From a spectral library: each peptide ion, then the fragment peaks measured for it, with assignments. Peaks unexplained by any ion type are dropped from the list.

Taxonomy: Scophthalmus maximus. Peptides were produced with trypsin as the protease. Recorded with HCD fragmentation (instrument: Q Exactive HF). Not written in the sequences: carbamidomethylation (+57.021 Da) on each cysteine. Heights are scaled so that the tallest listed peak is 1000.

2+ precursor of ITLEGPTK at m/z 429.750
```text
129.102 65 [y1-H2O],
130.086 23 [y1-NH3],
147.113 61 [y1],
155.082 30 [int(GP)],
187.144 637 [a2],
197.129 112 [b2-H2O],
215.139 377 [b2],
225.124 18 [int(LE-H2O)],
243.136 27 [int(LE)],
256.129 21 [int(GPT)],
310.213 56 [b3-H2O],
322.684 22 [y6++],
345.213 91 [y3],
384.225 28 [y4-H2O],
402.234 409 [y4],
420.746 19 [p-H2O++],
513.263 63 [y5-H2O],
531.276 272 [y5],
626.349 31 [y6-H2O],
644.361 950 [y6],
727.400 65 [y7-H2O],
745.408 1000 [y7]
```
Posterior probability: 0.99

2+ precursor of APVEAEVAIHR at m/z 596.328
```text
141.102 438 [a2],
169.097 546 [b2],
175.119 274 [y1],
268.166 209 [b3],
312.179 129 [y2],
326.172 120 [int(PVE)],
397.208 275 [b4],
425.260 122 [y3],
468.248 86 [b5],
496.298 268 [y4],
512.283 106 [y9++],
560.809 692 [y10++],
724.411 360 [y6],
795.447 753 [y7],
906.476 88 [y8-H2O],
924.489 1000 [y8],
1023.557 558 [y9]
```
Posterior probability: 0.99

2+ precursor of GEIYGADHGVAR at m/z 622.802
```text
110.072 29 [immonium H],
136.076 159 [immonium Y],
159.076 119 [a2],
175.119 86 [y1],
187.071 360 [b2],
246.155 61 [y2],
272.160 79 [a3],
300.155 356 [b3],
363.188 43 [y7++],
391.699 251 [y8++],
402.246 131 [y4],
407.155 52 [int(YGAD)],
464.225 40 [y9-H2O++],
473.231 651 [y9++],
529.772 290 [y10++],
539.305 388 [y5],
585.292 31 [y11-H2O++],
613.797 89 [p-H2O++],
654.331 182 [y6],
725.369 173 [y7],
764.379 25 [y8-H2O],
765.369 28 [y8-NH3],
782.390 1000 [y8],
843.367 27 [b8],
928.428 32 [y9-NH3],
945.454 814 [y9],
1058.542 113 [y10]
```
Posterior probability: 0.99

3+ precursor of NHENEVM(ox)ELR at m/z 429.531
```text
110.072 202 [immonium H],
175.119 460 [y1],
252.110 299 [b2],
288.203 510 [y2],
381.149 188 [b3],
417.247 417 [y3],
495.196 357 [b4],
500.283 894 [y4-CH4SO],
564.280 1000 [y4],
607.208 173 [b5-NH3],
624.237 965 [b5]
```
Posterior probability: 0.99

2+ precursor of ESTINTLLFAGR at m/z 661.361
```text
120.081 196 [immonium F],
175.119 76 [y1],
187.144 139 [int(TI-CO)],
189.087 48 [a2],
197.129 43 [int(TI-H2O)],
199.071 67 [b2-H2O],
215.139 58 [int(TI)],
216.097 52 [int(NT)],
217.082 46 [b2],
232.141 86 [y2],
300.119 331 [b3-H2O],
303.177 160 [y3],
318.130 141 [b3],
413.203 86 [b4-H2O],
450.246 338 [y4],
544.316 43 [y10-H2O++],
563.330 439 [y5],
628.292 78 [b6-H2O],
676.414 295 [y6],
777.461 354 [y7],
873.494 112 [y8-H2O],
874.485 190 [y8-NH3],
891.505 1000 [y8],
1004.591 196 [y9],
1105.639 110 [y10]
```
Posterior probability: 0.99